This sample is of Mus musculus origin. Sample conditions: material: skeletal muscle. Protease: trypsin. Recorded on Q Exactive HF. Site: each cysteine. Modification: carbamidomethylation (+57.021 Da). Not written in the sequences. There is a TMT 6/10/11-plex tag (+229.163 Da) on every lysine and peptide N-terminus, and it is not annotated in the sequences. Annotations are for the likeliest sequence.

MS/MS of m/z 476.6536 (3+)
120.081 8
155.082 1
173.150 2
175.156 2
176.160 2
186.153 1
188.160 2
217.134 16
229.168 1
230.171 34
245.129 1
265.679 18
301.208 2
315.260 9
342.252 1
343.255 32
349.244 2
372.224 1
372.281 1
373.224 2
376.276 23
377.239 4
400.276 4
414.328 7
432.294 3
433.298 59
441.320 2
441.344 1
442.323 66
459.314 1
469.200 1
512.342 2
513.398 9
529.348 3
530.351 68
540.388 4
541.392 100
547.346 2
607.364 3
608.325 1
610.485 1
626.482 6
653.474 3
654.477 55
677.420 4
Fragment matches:
376.276,y1+
433.298,y2+
530.351,y3+
265.679,y3++
677.420,y4+
343.255,b1+
442.323,b2+
541.392,b3+
654.477,b4+
512.342,y3-H2O+
315.260,a1+
414.328,a2+
513.398,a3+
626.482,a4+
155.082,internal-PG
217.134,internal-PF-CO
245.129,internal-PF
120.081,Imm-F
230.171,cleaved tag
Peptide call: LVVLPFPGK
ID confidence: high, 99%
Modified residues: only the fixed ones; Monoisotopic mass: 1426.9318 Da; Precursor error: +5.0 ppm; Share of listed intensity explained: 91%; Bonds covered: 8 of 8; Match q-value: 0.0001; Source protein: Fetuin-B (Fetub, Q9QXC1); Location: 359-367; Observed mass: 1426.939 Da